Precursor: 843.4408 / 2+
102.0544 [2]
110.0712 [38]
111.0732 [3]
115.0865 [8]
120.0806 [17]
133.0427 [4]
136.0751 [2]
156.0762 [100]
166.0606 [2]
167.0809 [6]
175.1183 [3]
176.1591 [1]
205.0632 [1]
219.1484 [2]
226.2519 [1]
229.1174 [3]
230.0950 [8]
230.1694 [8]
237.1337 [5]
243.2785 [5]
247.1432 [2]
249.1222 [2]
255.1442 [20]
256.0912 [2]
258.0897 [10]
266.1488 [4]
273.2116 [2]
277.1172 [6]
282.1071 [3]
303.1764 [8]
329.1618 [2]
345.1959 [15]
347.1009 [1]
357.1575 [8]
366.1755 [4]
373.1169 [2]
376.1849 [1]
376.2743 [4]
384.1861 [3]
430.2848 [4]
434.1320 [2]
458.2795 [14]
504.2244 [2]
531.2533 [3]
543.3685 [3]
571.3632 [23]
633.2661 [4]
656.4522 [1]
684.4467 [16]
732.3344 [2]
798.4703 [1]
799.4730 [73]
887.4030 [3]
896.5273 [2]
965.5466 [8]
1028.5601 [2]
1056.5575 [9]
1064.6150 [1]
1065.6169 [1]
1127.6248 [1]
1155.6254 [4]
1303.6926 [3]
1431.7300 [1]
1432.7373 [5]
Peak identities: 156.08: y1 +H | 255.14: y2 +V | 384.19: y3 +E | 531.25: y4 +F | 887.40: y7 +PC(cam)V | 345.20: b1 +(tmt)-D | 458.28: b2 +L | 571.36: b3 +L | 684.45: b4 +L | 799.47: b5 +D | 896.53: b6 +P | 1056.56: b7 +C(cam) | 1155.63: b8 +V | 1431.73: b10 +FE | 237.13: y2-H2O | 366.18: y3-H2O | 430.28: a2 | 543.37: a3 | 656.45: a4 | 1028.56: a7 | 1127.62: a8 | 219.15: VF-CO internal | 229.12: LD internal | 230.10: PC(cam)-CO internal | 247.14: VF internal | 249.12: FE-CO internal | 258.09: PC(cam) internal | 277.12: FE internal | 357.16: PC(cam)V internal | 373.12: DPC(cam) internal | 376.18: VFE internal | 504.22: PC(cam)VF internal | 633.27: PC(cam)VFE internal | 732.33: PC(cam)VFEV internal | 102.05: imm E | 110.07: imm H | 120.08: imm F | 133.04: imm C(cam) | 230.17: whole tag | 111.07: imm H 13C
ID: (tmt)-DLLLDPC(cam)VFEVH
Confidence: firm
Not ruled out: n/a
Calculated monoisotopic mass: 1684.8697 Da | Matched intensity: 85% | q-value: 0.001 | From protein: Nuclear receptor-binding protein homolog (NEMVEDRAFT_v1g237308, A7SJJ9) | Precursor neutral mass: 1684.867 Da | Cleavage: one end was not made by the enzyme

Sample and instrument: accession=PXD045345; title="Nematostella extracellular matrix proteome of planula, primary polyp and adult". Species sampled: Nematostella vectensis. Conditions of this sample: material: decellularized mesoglea (extracellular matrix). The proteins had been digested by trypsin. Data were collected on Q Exactive.